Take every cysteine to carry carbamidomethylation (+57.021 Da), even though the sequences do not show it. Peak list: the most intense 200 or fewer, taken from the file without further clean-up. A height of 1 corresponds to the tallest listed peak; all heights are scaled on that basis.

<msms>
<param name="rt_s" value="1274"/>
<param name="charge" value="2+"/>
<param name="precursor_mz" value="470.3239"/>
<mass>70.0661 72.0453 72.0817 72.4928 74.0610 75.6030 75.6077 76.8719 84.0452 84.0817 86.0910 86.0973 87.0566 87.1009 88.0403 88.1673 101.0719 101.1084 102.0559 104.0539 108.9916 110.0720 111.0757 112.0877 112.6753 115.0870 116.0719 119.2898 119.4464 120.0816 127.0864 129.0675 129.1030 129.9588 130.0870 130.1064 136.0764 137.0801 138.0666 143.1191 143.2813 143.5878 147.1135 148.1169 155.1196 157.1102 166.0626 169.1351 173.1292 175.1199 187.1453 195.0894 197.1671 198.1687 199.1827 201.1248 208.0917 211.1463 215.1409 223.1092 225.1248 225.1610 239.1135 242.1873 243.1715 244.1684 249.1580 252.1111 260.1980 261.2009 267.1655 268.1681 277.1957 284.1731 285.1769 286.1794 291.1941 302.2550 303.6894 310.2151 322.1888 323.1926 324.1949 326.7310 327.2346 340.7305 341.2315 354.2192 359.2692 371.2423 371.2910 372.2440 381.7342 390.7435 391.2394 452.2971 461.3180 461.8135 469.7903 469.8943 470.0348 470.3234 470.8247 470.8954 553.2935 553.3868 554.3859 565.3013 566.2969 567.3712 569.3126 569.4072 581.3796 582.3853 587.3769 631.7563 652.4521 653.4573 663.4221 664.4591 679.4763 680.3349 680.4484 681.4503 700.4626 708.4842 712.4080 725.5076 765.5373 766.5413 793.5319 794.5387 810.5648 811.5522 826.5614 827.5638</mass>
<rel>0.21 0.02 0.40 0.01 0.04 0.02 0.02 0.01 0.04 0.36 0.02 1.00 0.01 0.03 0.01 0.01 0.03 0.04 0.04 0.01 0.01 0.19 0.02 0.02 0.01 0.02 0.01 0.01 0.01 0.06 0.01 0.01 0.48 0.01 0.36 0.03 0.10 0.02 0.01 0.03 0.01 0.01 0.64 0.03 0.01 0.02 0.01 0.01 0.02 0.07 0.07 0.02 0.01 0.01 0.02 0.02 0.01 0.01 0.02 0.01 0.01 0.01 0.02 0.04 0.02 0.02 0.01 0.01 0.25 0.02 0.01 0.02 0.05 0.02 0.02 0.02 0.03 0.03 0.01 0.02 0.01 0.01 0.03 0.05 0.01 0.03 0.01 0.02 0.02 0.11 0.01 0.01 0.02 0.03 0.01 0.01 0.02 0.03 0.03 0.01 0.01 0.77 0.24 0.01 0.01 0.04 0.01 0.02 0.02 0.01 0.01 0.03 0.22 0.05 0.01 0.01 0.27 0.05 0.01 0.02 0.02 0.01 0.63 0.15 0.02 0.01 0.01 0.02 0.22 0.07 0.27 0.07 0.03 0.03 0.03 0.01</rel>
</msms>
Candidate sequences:
  LTRPLVLK (confidence 0.99)
Calculated monoisotopic mass: 938.6277 Da
Precursor mass error: +5.9 ppm
Species: Equus caballus
Peak assignments: imm P 70.0661; imm V 72.0817; imm T 74.0610; imm K-17 84.0817; imm L/I 86.0973; imm L/I iso1 87.1009; imm K 101.1084; imm R-17 112.0877; y1-18 129.1030; y1-17 130.0870; y1-18 iso1 130.1064; y1 147.1135; y1 iso1 148.1169; a2 187.1453; int PL 211.1463; b2 215.1409; y2-18 242.1873; y2-17 243.1715; y2 260.1980; y2 iso1 261.2009; b5^2 291.1941; int PLV 310.2151; b6^2 340.7305; b6^2 iso1 341.2315; b3-17 354.2192; y3 359.2692; b3 371.2423; b3 iso1 372.2440; p-18^2 461.3180; p-17^2 461.8135; p^2 470.3234; p^2 iso1 470.8247; a5 553.3868; a5 iso1 554.3859; y5 569.4072; b5 581.3796; b5 iso1 582.3853; a6 652.4521; a6 iso1 653.4573; b6-17 663.4221; b6 680.4484; b6 iso1 681.4503; y6-17 708.4842; y6 725.5076; a7 765.5373; a7 iso1 766.5413; b7 793.5319; b7 iso1 794.5387; y7 826.5614; y7 iso1 827.5638

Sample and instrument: Biological source: Equus caballus. Protease used: trypsin. MS/MS on Q Exactive HF, fragmentation by HCD.